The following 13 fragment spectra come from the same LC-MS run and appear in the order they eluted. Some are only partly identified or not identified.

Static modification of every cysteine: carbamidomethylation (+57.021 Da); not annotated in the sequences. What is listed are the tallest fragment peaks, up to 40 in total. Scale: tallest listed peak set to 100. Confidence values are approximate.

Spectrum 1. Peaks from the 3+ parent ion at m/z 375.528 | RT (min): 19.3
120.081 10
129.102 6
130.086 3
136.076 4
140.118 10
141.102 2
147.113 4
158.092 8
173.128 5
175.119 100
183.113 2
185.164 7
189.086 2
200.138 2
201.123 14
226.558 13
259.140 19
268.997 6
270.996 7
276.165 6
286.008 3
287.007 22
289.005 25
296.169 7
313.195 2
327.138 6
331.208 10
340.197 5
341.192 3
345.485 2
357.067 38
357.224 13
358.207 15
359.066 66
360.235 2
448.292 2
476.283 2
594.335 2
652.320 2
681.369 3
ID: NLDTSSFGKR 90%
Matched peaks: {"120.081": "imm(F)", "158.092": "y1-17", "175.119": "y1", "200.138": "a2", "341.192": "y6^2", "360.235": "y3", "594.335": "y5", "681.369": "y6"}

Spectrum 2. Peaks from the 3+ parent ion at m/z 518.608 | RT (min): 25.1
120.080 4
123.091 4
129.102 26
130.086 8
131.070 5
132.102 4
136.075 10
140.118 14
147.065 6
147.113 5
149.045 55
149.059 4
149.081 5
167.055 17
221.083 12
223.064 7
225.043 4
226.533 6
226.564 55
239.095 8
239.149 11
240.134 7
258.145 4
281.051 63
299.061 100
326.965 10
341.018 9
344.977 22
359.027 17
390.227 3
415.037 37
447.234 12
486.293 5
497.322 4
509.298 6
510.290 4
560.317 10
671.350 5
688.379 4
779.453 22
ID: KKIDYSMQLNASR 90%
Matched peaks: {"129.102": "b2^2", "136.075": "imm(Y)", "447.234": "y4", "560.317": "y5", "671.350": "y6-17", "688.379": "y6"}

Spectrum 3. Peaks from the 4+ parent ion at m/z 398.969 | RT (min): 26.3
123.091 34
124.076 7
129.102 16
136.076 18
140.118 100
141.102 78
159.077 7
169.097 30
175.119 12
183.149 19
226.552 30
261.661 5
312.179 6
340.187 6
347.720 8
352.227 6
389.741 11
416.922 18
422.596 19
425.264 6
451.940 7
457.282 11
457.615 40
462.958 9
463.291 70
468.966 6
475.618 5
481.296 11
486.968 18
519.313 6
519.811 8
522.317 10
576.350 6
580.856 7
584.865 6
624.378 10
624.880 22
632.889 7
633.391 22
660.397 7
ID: GEIKTEHYLPIHR 90%
Matched peaks: {"136.076": "imm(Y)", "159.077": "a2", "175.119": "y1", "261.661": "y4^2", "312.179": "y2", "425.264": "y3", "522.317": "y4"}

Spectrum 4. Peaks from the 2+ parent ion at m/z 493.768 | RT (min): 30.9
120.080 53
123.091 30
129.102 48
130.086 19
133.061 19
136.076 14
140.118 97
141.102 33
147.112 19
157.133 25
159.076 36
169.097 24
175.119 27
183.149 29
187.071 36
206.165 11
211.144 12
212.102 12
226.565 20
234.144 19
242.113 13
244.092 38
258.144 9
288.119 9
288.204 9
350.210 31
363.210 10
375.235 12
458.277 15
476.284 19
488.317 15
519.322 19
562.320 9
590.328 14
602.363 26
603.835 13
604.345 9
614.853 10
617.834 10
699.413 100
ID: DATPNLTVR 99%
Matched peaks: {"159.076": "a2", "175.119": "y1", "187.071": "b2", "288.119": "b3", "350.210": "y6^2", "375.235": "y3", "488.317": "y4", "602.363": "y5", "699.413": "y6"}

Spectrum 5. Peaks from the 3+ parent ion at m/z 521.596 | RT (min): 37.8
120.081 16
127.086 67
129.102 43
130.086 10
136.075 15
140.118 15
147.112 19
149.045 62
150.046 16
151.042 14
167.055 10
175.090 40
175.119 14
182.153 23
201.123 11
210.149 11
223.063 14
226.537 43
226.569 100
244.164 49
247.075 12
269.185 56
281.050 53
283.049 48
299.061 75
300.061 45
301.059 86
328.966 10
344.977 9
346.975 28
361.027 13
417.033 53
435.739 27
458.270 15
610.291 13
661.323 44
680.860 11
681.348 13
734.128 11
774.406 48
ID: AMDLSMKHEYLPK 90%
Matched peaks: {"129.102": "y1-18", "130.086": "y1-17", "136.075": "imm(Y)", "147.112": "y1", "175.090": "a2", "244.164": "y2", "680.860": "y11^2"}

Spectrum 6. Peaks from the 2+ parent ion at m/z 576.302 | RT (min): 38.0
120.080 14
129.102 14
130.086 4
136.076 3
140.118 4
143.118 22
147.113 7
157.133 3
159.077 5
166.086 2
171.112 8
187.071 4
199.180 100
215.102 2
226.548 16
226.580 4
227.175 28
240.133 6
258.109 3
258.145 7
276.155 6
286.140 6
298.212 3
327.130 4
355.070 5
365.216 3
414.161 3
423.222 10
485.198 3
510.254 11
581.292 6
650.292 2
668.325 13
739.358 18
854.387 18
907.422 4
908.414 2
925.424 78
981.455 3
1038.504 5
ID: LIADASASFEK 99%
Matched peaks: {"120.080": "imm(F)", "129.102": "y1-18", "130.086": "y1-17", "147.113": "y1", "159.077": "int(AS)", "187.071": "int(AD)", "199.180": "a2", "227.175": "b2", "258.109": "int(ADA)", "258.145": "y2-18", "276.155": "y2", "298.212": "b3", "423.222": "y3", "510.254": "y4", "581.292": "y5", "668.325": "y6", "739.358": "y7", "854.387": "y8", "907.422": "y9-18", "925.424": "y9", "1038.504": "y10"}

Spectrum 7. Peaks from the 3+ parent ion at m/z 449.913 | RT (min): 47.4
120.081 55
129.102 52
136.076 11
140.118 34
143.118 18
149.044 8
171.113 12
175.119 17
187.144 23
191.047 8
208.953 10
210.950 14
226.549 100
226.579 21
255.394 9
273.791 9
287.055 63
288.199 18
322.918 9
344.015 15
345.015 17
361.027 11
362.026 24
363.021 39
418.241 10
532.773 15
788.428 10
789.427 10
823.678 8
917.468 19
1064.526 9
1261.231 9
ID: LGLFEQELKDR 99%
Matched peaks: {"120.081": "imm(F)", "143.118": "a2", "171.113": "b2", "175.119": "y1", "418.241": "y3", "532.773": "y8^2", "788.428": "y6", "789.427": "y6 M+1", "917.468": "y7"}

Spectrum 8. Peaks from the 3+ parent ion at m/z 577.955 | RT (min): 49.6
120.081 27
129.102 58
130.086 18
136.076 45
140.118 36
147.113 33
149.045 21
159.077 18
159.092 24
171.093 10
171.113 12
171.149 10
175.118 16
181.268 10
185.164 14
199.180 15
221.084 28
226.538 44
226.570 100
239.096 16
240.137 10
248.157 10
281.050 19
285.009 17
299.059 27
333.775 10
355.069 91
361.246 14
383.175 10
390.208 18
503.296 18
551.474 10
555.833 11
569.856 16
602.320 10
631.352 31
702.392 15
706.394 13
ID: ASPTDGLSTEAAQLSQR 90%
Matched peaks: {"159.077": "b2", "175.118": "y1", "390.208": "y3", "503.296": "y4", "602.320": "y11^2", "631.352": "y5", "702.392": "y6"}

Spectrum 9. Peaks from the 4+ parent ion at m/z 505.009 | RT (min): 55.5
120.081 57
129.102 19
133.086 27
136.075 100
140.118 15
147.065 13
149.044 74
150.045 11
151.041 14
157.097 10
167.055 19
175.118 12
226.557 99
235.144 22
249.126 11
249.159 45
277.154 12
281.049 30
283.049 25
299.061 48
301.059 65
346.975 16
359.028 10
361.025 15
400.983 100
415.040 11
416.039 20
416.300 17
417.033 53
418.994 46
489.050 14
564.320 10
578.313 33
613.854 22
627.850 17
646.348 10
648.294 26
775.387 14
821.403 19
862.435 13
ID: LYVGNLHINMSEDDLRK 90%
Matched peaks: {"129.102": "y1-18", "136.075": "imm(Y)", "249.159": "a2", "277.154": "b2", "416.300": "y3", "578.313": "b10^2", "646.348": "y5", "775.387": "y6", "821.403": "y14^2", "862.435": "y7"}

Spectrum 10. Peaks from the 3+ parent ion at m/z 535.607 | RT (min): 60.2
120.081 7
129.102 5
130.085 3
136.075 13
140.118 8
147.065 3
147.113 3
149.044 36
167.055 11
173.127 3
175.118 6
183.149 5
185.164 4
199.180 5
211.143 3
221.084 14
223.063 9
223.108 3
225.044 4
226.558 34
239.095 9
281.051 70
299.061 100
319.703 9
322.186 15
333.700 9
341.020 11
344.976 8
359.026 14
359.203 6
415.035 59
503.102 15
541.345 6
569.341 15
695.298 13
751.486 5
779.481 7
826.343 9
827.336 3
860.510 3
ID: LREGLPLMEEDFR 90%
Matched peaks: {"120.081": "imm(F)", "175.118": "y1", "322.186": "y2", "333.700": "b6^2", "541.345": "a5", "569.341": "b5", "695.298": "y5", "751.486": "a7", "779.481": "b7", "826.343": "y6"}

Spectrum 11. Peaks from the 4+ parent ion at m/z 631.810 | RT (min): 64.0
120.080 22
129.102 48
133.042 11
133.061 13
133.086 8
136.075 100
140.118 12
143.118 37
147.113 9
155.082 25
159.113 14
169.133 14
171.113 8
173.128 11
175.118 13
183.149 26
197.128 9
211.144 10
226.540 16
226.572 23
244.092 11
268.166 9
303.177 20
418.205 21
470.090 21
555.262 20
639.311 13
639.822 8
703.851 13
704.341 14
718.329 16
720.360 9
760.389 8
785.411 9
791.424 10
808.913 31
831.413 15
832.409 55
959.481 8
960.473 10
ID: DQSDYVSIPIEGPYKPPHYRY 90%
Matched peaks: {"136.075": "imm(Y)", "244.092": "b2", "703.851": "y11^2", "718.329": "y5-17", "760.389": "y12^2", "808.913": "y13^2", "832.409": "y6"}

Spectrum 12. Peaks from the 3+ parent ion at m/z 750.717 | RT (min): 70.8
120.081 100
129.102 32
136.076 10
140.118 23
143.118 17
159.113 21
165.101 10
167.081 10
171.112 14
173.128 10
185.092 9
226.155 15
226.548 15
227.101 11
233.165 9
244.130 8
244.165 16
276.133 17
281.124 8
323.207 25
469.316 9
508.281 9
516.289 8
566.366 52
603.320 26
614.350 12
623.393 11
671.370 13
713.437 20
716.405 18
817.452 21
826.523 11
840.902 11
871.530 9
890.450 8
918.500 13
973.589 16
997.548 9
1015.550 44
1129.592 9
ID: GLFQSDSALTTNPTTLSNINR 90%
Matched peaks: {"120.081": "imm(F)", "143.118": "a2", "171.112": "b2", "276.133": "int(FQ)", "508.281": "y9^2", "516.289": "y4", "603.320": "y5", "716.405": "y6", "817.452": "y7", "918.500": "y8", "997.548": "y9-18", "1015.550": "y9", "1129.592": "y10"}

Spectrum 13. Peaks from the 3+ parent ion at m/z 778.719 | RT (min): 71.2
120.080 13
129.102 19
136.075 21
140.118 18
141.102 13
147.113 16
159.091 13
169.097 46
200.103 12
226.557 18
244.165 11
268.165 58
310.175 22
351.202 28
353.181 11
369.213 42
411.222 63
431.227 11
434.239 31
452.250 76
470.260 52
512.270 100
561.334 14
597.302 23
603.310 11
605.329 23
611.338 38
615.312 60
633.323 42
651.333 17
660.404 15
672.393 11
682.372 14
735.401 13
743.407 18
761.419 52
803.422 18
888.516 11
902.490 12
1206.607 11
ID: AQLEAACPSTVSCADIVTLATR 60%; alternatively anything else 40%
Matched peaks: {"200.103": "b2", "561.334": "y5", "660.404": "y6", "888.516": "y8", "1206.607": "y11"}

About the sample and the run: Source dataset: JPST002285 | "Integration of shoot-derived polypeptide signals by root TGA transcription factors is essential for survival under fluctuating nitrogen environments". In terms of species, the sample is from Arabidopsis thaliana. The proteins were cleaved with trypsin. How were the spectra acquired? On Orbitrap Exploris 480, using HCD.